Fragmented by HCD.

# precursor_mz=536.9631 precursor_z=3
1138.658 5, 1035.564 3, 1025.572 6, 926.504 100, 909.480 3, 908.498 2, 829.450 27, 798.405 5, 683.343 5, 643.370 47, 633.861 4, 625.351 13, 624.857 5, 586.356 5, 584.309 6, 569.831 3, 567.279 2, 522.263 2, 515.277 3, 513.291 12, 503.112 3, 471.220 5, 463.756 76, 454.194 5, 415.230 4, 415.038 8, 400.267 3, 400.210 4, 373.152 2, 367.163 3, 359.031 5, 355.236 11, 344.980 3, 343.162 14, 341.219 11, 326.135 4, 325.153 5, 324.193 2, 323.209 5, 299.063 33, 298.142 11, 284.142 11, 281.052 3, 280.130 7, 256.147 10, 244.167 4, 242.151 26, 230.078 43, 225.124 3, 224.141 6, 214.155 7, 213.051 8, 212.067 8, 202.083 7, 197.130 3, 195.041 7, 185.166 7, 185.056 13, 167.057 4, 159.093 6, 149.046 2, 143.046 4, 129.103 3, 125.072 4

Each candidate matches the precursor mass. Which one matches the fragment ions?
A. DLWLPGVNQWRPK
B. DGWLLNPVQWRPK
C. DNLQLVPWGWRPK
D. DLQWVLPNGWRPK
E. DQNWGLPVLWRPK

Select C (DNLQLVPWGWRPK). Matched fragment ions of the b and y series: 3 for A, 3 for B, 16 for C, 4 for D and 3 for E.

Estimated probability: 0.99
What each peak is: 129.103 y1-H2O+ | 159.093 W immonium | 197.130 internal VP | 202.083 a2+ | 212.067 b2-H2O+ | 213.051 b2-NH3+ | 214.155 internal LQ-CO | 230.078 b2+ | 242.151 internal LQ | 244.167 y2+ | 256.147 internal PW-CO | 284.142 internal PW | 325.153 b3-H2O+ | 326.135 b3-NH3+ | 341.219 internal QLV | 343.162 b3+ | 355.236 internal LQL | 400.210 internal GWR | 400.267 y3+ | 415.230 y6++ | 454.194 b4-NH3+ | 463.756 y7++ | 471.220 b4+ | 513.291 y8++ | 567.279 b5-NH3+ | 569.831 y9++ | 584.309 b5+ | 625.351 y10-NH3++ | 633.861 y10++ | 643.370 y5+ | 683.343 internal PWGWR | 829.450 y6+ | 909.480 y7-NH3+ | 926.504 y7+ | 1025.572 y8+ | 1138.658 y9+